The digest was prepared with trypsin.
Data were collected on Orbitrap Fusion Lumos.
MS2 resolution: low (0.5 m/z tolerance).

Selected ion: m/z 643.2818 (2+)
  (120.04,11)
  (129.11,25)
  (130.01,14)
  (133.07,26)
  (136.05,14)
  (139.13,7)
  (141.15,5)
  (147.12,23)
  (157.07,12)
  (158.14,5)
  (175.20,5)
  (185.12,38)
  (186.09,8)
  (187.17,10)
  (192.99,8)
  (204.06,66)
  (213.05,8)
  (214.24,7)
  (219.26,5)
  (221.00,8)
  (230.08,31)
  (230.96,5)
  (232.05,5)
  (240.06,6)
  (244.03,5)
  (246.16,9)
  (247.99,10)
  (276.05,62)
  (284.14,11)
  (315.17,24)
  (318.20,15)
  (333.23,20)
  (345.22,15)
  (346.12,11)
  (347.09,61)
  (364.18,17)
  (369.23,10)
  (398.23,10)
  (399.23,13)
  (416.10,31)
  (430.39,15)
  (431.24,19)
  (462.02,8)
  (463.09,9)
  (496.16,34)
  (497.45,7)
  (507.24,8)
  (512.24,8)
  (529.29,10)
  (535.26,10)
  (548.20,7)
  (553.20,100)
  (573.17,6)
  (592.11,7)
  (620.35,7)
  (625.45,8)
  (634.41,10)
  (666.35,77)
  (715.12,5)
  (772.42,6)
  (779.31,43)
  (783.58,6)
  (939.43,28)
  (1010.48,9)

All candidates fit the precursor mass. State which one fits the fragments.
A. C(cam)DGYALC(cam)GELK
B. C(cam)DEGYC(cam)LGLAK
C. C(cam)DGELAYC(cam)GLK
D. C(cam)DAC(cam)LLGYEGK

The answer is D. Matches among the b and y ions: 5 for A, 5 for B, 5 for C and 13 for D.

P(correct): 0.99
Assignments: 147.12 y1; 204.06 y2; 333.23 y3; 496.16 y4; 553.20 y5; 666.35 y6; 779.31 y7; 939.43 y8; 1010.48 y9; 276.05 b2; 347.09 b3; 507.24 b4; 620.35 b5; 129.11 y1-H2O; 187.17 y2-NH3; 315.17 y3-H2O; 535.26 y5-H2O; 772.42 b7-H2O; 133.07 a1; 247.99 a2; 592.11 a5; 634.41 p-H2O++; 136.05 imm(Y)